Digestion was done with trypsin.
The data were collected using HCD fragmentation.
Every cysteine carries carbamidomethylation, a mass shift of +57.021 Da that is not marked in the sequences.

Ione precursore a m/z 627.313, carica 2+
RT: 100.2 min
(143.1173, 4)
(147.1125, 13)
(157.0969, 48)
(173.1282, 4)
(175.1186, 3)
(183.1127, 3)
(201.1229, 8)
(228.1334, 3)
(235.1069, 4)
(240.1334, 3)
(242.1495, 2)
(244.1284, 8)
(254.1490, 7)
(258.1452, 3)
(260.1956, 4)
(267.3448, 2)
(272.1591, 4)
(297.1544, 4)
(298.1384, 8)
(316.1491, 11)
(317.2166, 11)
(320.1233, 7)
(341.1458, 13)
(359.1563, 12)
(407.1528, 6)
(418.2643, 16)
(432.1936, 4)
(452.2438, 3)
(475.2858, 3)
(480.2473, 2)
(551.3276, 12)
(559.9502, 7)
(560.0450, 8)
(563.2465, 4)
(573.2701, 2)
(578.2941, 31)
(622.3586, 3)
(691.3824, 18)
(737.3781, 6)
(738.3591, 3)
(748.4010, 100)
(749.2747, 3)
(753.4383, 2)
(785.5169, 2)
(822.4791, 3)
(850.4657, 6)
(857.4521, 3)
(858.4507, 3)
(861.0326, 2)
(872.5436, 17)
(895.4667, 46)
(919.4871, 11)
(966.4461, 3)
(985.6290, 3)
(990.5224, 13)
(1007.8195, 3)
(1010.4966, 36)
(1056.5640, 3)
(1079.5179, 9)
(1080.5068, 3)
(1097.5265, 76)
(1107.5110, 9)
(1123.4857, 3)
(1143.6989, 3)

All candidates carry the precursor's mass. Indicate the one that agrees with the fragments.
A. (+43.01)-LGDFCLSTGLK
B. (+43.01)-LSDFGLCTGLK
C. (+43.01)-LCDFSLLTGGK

Best fit: B
The matched b and y ions number 7 for A, 15 for B and 6 for C.

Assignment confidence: high
Fragment annotation: 147.1125 -> y1, 157.0969 -> b1, 244.1284 -> b2, 254.1490 -> internal TGL-18, 260.1956 -> y2, 272.1591 -> internal TGL, 317.2166 -> y3, 320.1233 -> internal DFG, 341.1458 -> b3-18, 359.1563 -> b3, 407.1528 -> internal SDFG, 418.2643 -> y4, 563.2465 -> b5, 578.2941 -> y5, 691.3824 -> y6, 748.4010 -> y7, 895.4667 -> y8, 1010.4966 -> y9, 1079.5179 -> y10-18, 1080.5068 -> y10-17, 1097.5265 -> y10, 1107.5110 -> b10